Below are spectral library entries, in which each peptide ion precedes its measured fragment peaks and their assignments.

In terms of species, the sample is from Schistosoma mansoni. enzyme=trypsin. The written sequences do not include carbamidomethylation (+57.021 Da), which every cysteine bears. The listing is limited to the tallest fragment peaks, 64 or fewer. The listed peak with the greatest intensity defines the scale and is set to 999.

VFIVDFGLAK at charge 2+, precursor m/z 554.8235
84.045: 117 / 84.081: 153 "immonium K-NH3" / 86.097: 999 "immonium L/I" / 87.055: 21 / 88.040: 22 "immonium D" /
101.071: 69 / 102.055: 61 / 110.071: 244 / 116.071: 21 / 120.081: 710 "immonium F" /
123.117: 30 / 127.086: 48 / 129.102: 187 "y1-H2O" / 130.086: 74 "y1-NH3" / 133.043: 25 /
136.075: 238 / 143.117: 41 "int GL-CO" / 147.113: 97 "y1" / 149.023: 47 / 157.133: 31 /
158.092: 42 / 169.097: 32 / 171.112: 29 "int GL" / 173.128: 62 / 175.119: 155 /
183.113: 36 / 183.149: 42 / 185.165: 69 "int IV-CO" / 187.108: 32 / 187.144: 42 /
193.097: 57 / 197.128: 32 / 199.181: 49 / 201.123: 141 "y2-NH3" / 207.097: 25 /
213.159: 34 "int IV" / 215.138: 29 / 218.149: 56 "y2" / 219.149: 264 "a2" / 229.118: 65 /
233.164: 70 "int FI-CO" / 239.114: 24 / 247.144: 129 "b2" / 249.159: 38 / 259.123: 40 /
261.158: 36 "int FI" / 263.102: 21 "int DF" / 288.204: 25 / 317.175: 76 / 320.123: 64 "int DFG" /
342.227: 71 / 352.197: 39 / 388.254: 37 "y4" / 405.213: 24 / 419.192: 23 "int VDFG" /
433.208: 44 "int DFGL" / 451.229: 30 / 532.273: 31 / 535.325: 61 "y5" / 605.338: 22 /
633.316: 21 / 650.350: 62 "y6" / 749.417: 69 "y7" / 862.501: 40 "y8"
Confidence: 0.99

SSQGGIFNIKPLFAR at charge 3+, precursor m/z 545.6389
120.081: 279 "immonium F" / 129.066: 69 / 129.102: 226 / 136.075: 25 / 143.118: 67 "int GI-CO" /
147.076: 116 "a2" / 147.113: 30 / 157.061: 36 "b2-H2O" / 169.097: 24 / 171.112: 27 "int GI" /
175.072: 62 "b2" / 175.119: 106 "y1" / 183.113: 27 / 183.149: 42 "int PL-CO" / 186.087: 25 "int QG" /
186.123: 74 / 200.139: 78 "int NI-CO" / 211.144: 50 "int PL" / 217.097: 25 / 223.155: 22 /
228.134: 89 "int NI" / 233.164: 62 "int IF-CO" / 234.123: 25 "int FN-CO" / 235.107: 22 / 243.108: 21 "int QGG" /
251.149: 35 / 261.159: 31 "int IF" / 262.117: 160 "int FN" / 285.119: 23 "b3-H2O" / 288.203: 34 /
311.171: 121 / 315.175: 21 / 322.187: 80 / 330.180: 31 / 339.165: 66 /
358.212: 39 "int PLF" / 375.203: 69 "int IFN" / 376.199: 32 "y3-NH3" / 393.224: 46 "y3" / 429.252: 29 /
431.186: 27 / 434.224: 55 / 444.219: 21 / 459.226: 25 / 489.254: 22 /
506.307: 42 "y4" / 533.294: 25 / 586.336: 65 "y5-NH3" / 599.291: 64 / 603.360: 999 "y5" /
680.358: 21 / 714.441: 25 / 731.455: 390 "y6" / 750.410: 23 / 795.383: 21 /
831.465: 24 / 844.538: 178 "y7" / 941.555: 64 "y8-NH3" / 958.580: 256 "y8" / 991.506: 56 /
1088.620: 31 "y9-NH3" / 1105.648: 313 "y9" / 1332.775: 55 "y12" / 1443.806: 61 "y13-NH3"
Confidence: 0.98